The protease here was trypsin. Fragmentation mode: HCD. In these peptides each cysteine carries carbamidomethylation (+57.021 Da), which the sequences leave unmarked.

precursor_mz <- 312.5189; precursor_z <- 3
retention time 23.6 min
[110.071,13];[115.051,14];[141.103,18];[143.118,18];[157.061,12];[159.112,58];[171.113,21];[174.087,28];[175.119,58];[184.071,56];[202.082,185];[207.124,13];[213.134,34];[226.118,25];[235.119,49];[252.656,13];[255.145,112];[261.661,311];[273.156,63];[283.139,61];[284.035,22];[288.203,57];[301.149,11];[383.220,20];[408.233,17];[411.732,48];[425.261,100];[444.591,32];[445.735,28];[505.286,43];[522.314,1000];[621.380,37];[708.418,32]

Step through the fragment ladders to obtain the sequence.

The precursor appears at m/z 312.5189 with charge 3+; its neutral mass is 934.535 Da.

Take water plus a proton (19.018) as the start and read the y series from the C-terminus:
y1 175.119: +156.101 = R
y2 288.203: +113.084 = L/I
y3 425.261: +137.058 = H
y4 522.314: +97.053 = P
y5 621.380: +99.066 = V
y6 708.418: +87.038 = S
Intact peptide (MH+) less the final y ion: 227.12 = a gap that may be A + R, or L/I + N, or Q + V (this step gives no order)

What the steps support is [227.12 Da]SVPHLR; they leave the rest open. L is written for L/I.

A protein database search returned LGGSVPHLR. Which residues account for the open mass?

227.12 = LGG (calculated 227.127)
Whole peptide: calculated 934.535 Da, measured 934.535.

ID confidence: confident, 99%
Peak labels: 522.314 (y(4)), 261.661 (y(4)²⁺), 202.082 (internal GGS), 425.261 (y(3)), 175.119 (y(1)), 288.203 (y(2)), 184.071 (internal GGS-H2O), 235.119 (internal PH), 411.732 (y(8)²⁺), 505.286 (y(4)-NH3), 621.380 (y(5)), 213.134 (y(3)²⁺), 708.418 (y(6)), 171.113 (b(2)), 383.220 (y(7)²⁺), 143.118 (a(2)), 408.233 (y(3)-NH3), 115.051 (internal GG), 207.124 (internal PH-CO), 110.071 (immonium H), 301.149 (internal GGSV)